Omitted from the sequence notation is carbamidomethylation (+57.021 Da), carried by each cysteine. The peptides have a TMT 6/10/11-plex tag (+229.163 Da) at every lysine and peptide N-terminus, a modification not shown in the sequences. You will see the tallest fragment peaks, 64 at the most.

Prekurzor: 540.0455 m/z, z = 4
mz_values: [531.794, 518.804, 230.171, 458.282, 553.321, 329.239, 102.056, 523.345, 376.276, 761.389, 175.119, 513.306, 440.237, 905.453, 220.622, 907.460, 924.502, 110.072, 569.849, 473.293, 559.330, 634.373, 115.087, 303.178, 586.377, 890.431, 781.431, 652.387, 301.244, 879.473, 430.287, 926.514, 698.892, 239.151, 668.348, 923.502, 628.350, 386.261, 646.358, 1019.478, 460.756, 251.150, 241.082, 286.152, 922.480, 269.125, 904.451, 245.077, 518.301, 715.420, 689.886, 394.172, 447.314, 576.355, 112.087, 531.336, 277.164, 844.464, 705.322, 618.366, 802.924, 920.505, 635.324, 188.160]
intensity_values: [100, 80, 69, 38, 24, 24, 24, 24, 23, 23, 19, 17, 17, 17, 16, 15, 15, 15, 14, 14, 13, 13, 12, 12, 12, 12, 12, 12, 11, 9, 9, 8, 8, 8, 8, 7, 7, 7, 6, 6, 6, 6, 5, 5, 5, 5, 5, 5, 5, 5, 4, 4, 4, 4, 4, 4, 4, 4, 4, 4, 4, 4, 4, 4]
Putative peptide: VETSDEEIKDLHQR
Confidence in the match: confident, 99%
Modified residues: only the fixed ones | Formula: C86[13C]8H155N23[15N]2O32 | Monoisotopic mass: 2156.1479 Da | Error: +2.3 ppm | Matched intensity: 51% | Protein match: Epoxide hydrolase 1 (Ephx1, Q9D379) | Protein positions: 53-66 | Species: Mus musculus | Observed mass: 2156.153 Da | Residues the ladder does not order: none
Marked peaks:
m/z 102.06: immonium E
m/z 110.07: immonium H
m/z 112.09: immonium R-NH3
m/z 175.12: y1
m/z 220.62: y3 2+
m/z 230.17: tag ion
m/z 277.16: y4 2+
m/z 286.15: y2-NH3
m/z 301.24: a1
m/z 303.18: y2
m/z 329.24: b1
m/z 430.29: a2
m/z 440.24: y3
m/z 458.28: b2
m/z 513.31: y6 2+
m/z 531.34: a3
m/z 553.32: y4
m/z 559.33: b3
m/z 569.85: y7 2+
m/z 586.38: int(IKD)
m/z 618.37: a4
m/z 628.35: b4-H2O
m/z 634.37: y8 2+
m/z 646.36: b4
m/z 668.35: y5
m/z 689.89: y9-H2O 2+
m/z 698.89: y9 2+
m/z 715.42: int(EIKD)
m/z 761.39: b5
m/z 802.92: b10 2+
m/z 890.43: b6
m/z 1019.48: b7

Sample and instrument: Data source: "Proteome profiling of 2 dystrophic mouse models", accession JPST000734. The sample was obtained from Mus musculus. Experimental condition: strain: C57BL/6 background; material: tibialis anterior muscle; health: mixed: healthy and Duchenne muscular dystrophy models; multiplexed genotypes: wild type, mdx, mdx52 (3 mice each); fraction: IEF fraction 49. Proteolysis was carried out with trypsin. Spectra were acquired by HCD fragmentation; the instrument was Q Exactive.